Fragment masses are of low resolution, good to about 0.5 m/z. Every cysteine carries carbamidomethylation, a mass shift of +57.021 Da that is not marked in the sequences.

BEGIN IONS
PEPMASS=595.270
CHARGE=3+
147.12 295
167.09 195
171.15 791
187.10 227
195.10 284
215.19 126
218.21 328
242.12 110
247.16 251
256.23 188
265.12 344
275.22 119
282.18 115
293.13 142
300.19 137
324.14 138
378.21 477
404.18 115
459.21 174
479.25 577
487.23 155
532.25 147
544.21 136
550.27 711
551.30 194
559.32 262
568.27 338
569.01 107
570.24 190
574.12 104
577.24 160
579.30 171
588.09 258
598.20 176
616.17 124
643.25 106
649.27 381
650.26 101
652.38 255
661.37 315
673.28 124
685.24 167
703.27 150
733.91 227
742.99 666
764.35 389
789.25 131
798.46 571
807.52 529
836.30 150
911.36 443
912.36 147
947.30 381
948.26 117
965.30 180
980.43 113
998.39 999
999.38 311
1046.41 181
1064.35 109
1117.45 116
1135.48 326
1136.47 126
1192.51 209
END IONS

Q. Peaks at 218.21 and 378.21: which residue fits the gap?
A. Observed difference: 160.00. Matching residue: cysteine (C) with carbamidomethylation. Residue mass: 160.03.

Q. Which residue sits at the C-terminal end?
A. The residue is lysine (K).

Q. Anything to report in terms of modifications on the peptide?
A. Modifications to report: none.

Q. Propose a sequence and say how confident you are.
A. GLEYEGHSFDVATCAK
Confidence in the match: high

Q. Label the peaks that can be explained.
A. y(9) (998.39) | b(2) (171.15) | y(5) (550.27) | y(13)(2+) (742.99) | y(4) (479.25) | y(14)(2+) (807.52) | y(3) (378.21) | y(8) (911.36) | y(7) (764.35) | b(6) or y(6) (649.27) | y(10)(2+) or b(10)(2+) (568.27) | y(2) (218.21) | y(10) or b(10) (1135.48) | y(12)(2+) (661.37) | y(9)+i (999.38) | y(1) (147.12) | b(10)-H2O(2+) or y(10)-H2O(2+) (559.32) | y(12)-H2O(2+) (652.38) | y(13)-H2O(2+) (733.91) | y(11) (1192.51) | y(5)+i (551.30) | y(5)-H2O (532.25) | y(8)+i (912.36) | b(3) (300.19) | b(3)-H2O (282.18) | y(9)-H2O (980.43)

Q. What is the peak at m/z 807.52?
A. Assignment for m/z 807.52: y(14)(2+), i.e. the last 14 residues (EYEGHSFDVATCAK), charge 2+.

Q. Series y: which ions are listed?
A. y1, y2, y3, y4, y5, y7, y8, y9, y11, y12, y13 and y14.

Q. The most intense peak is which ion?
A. What appears at m/z 998.39 is y(9), namely the last 9 residues (SFDVATCAK), charge 1+.